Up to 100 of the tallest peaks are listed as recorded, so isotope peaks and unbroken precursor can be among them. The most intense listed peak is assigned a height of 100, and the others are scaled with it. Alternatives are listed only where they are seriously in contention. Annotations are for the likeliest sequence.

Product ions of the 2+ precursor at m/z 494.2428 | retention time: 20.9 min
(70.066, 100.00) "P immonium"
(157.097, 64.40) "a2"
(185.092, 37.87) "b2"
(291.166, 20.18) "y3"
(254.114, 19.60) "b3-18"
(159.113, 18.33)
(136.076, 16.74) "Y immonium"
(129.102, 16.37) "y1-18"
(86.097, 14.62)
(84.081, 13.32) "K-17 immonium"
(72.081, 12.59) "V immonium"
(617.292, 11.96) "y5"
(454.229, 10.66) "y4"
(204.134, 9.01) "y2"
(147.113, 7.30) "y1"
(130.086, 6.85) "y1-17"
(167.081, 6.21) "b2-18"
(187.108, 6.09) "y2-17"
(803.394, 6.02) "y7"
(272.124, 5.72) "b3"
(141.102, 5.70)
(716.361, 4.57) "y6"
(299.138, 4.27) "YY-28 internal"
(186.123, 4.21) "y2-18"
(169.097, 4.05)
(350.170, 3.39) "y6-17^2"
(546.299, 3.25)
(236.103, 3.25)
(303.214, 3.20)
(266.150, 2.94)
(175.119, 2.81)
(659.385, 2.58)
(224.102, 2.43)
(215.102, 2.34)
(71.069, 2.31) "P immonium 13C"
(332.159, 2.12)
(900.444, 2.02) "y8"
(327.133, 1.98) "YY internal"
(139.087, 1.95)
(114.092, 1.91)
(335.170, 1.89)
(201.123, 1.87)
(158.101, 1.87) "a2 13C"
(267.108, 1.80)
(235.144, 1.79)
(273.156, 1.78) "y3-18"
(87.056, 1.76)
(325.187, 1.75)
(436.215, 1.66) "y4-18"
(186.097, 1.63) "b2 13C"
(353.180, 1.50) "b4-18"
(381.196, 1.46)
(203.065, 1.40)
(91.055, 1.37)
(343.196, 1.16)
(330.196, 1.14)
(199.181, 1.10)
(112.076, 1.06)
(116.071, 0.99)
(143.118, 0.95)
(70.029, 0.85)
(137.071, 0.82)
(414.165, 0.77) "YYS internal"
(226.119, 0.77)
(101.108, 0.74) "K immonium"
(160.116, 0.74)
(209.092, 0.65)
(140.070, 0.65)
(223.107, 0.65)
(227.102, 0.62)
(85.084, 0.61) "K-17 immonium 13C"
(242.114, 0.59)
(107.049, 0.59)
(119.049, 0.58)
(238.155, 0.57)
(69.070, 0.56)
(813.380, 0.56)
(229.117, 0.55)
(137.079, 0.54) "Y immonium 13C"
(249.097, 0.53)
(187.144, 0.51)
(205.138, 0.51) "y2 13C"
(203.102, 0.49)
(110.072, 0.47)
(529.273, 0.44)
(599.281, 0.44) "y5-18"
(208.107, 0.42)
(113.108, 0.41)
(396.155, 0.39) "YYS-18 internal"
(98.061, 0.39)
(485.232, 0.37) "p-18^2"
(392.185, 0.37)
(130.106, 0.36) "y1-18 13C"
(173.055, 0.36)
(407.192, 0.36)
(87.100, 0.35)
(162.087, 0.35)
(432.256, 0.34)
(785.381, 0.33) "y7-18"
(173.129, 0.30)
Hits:
* SPSVYYSGK - near certain
Modified residues: none
Error: +0.1 ppm
Intensity explained: 79%
Bond coverage: 8 of 8
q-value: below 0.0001
Protein match: DNA-directed RNA polymerase subunit beta (rpoB, A0A0B6AKT8)
Residues: 141-149
Observed mass: 986.471 Da

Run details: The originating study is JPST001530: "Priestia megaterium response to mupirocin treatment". Derived from Priestia megaterium NBRC 15308 = ATCC 14581. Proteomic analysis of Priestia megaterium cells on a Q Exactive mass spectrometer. Recorded for this sample: strain: NBRC 15308 (ATCC 14581). Cleavage enzyme: trypsin. Instrument for these spectra: Q Exactive.